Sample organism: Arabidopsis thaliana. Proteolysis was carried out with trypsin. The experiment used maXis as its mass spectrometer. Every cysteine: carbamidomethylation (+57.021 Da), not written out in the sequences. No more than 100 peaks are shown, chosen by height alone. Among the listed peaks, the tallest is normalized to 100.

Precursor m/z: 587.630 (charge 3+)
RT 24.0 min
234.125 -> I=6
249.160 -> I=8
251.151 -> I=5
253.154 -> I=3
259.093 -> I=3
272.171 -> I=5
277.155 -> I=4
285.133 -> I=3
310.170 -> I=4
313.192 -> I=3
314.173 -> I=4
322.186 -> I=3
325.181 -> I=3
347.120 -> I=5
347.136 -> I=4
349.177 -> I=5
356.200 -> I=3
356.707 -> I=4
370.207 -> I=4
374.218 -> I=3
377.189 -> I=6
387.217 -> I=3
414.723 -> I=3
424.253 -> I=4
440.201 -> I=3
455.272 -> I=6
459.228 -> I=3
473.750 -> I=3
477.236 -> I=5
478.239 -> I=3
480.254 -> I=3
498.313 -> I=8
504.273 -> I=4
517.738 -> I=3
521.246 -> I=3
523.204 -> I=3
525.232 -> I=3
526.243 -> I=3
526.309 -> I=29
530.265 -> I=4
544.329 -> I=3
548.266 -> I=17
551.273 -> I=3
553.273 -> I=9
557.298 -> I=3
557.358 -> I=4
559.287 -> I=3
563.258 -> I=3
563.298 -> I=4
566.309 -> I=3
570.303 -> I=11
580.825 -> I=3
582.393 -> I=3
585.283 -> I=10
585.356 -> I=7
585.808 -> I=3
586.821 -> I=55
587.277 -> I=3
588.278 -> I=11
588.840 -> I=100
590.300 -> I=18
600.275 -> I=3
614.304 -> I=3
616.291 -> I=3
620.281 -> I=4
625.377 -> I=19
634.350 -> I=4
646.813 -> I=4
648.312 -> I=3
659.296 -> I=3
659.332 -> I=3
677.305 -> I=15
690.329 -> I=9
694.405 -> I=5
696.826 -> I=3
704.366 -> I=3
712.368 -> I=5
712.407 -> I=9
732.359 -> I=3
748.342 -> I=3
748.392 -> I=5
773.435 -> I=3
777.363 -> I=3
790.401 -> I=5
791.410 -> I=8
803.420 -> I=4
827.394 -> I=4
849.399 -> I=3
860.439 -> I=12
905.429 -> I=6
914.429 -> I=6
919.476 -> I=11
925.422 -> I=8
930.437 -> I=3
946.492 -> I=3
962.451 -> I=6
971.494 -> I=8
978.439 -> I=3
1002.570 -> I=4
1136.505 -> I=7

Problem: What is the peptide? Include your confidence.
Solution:
#1 RLANAVSSGDLEAQDSK (confidence 0.99)

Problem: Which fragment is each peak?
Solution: b(6)^2+ 313.192, int(LEA) 314.173, int(SSGD) 347.120, y(3) 349.177, b(7)^2+ 356.707, int(LANA) 370.207, b(4) 455.272, y(4)-H2O 459.228, y(4) 477.236, y(4) iso1 478.239, a(5) 498.313, y(10)^2+ 525.232, b(5) 526.309, y(5)-H2O 530.265, y(5) 548.266, b(6) 625.377, y(6)-H2O 659.296, y(6) 677.305, b(7)-H2O 694.405, b(7) 712.407, y(7) 790.401, y(8) 905.429, y(9) 962.451, b(10) 971.494, y(11) 1136.505